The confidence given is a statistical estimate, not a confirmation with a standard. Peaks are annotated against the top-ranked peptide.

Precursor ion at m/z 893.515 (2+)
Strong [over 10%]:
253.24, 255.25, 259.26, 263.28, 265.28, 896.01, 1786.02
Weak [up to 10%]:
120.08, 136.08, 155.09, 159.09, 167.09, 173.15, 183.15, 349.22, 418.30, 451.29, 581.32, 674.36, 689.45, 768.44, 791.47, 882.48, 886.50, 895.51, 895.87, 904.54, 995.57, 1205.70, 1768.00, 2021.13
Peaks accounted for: F immonium (120.08); W immonium (159.09); b2 (581.32); y3 (768.44); b4 (791.47); y4 (882.48); b5 (904.54); y5 (995.57); y7 (1205.70); p (1786.02)
Likeliest peptide: [TMTpro]-FEPLLNWMK[TMTpro] - 0.75

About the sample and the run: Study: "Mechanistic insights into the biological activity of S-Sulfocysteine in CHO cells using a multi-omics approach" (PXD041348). Species of origin: Cricetulus griseus. Experimental condition: run type: fraction series; strain: CHO-K1 GS; material: cells; extract: tryptic peptides, high pH reversed-phase fraction; fraction: fraction 4. enzyme=trypsin. Data were collected on timsTOF Pro.